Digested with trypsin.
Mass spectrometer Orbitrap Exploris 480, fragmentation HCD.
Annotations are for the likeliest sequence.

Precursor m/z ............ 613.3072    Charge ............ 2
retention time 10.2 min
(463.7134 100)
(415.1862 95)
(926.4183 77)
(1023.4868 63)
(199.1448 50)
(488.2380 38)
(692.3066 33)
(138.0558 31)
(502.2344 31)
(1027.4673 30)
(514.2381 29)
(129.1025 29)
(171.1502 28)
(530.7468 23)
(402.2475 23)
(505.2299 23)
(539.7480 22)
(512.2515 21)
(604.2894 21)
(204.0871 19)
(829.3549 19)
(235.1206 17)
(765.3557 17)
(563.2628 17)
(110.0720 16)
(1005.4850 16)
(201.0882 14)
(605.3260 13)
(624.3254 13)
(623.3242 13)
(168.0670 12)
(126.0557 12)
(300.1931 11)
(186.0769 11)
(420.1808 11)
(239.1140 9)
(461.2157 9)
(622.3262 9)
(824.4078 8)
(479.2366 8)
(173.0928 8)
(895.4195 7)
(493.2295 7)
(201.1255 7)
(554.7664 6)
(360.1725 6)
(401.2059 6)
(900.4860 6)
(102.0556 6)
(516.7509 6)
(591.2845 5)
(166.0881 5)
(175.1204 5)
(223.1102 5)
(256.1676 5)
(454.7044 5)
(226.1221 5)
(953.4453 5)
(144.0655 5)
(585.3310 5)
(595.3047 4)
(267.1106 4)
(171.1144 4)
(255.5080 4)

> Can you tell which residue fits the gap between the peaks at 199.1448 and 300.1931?
The distance between the peaks is 101.0483, which fits the residue mass of threonine (T), 101.0477.

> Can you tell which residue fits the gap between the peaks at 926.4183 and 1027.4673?
They sit 101.0490 apart, and that matches threonine (T) (residue mass 101.0477).

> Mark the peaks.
[(175.1204, "y1"), (563.2628, "y5"), (692.3066, "y6"), (415.1862, "y7^2"), (926.4183, "y8"), (463.7134, "y8^2"), (1027.4673, "y9"), (514.2381, "y9^2"), (199.1448, "b2"), (300.1931, "b3"), (360.1725, "y3-NH3"), (454.7044, "y8-H2O^2"), (505.2299, "y9-H2O^2"), (554.7664, "y10-H2O^2"), (171.1502, "a2"), (201.1255, "internal VT"), (235.1206, "internal PH"), (239.1140, "internal HE-CO"), (267.1106, "internal HE"), (102.0556, "imm(E)"), (110.0720, "imm(H)")]

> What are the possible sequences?
VVTPHEGEMAR - 0.99

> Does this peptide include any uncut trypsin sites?
It has none.

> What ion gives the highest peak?
m/z 463.7134: y8^2, the last 8 residues (PHEGEMAR), charge 2+.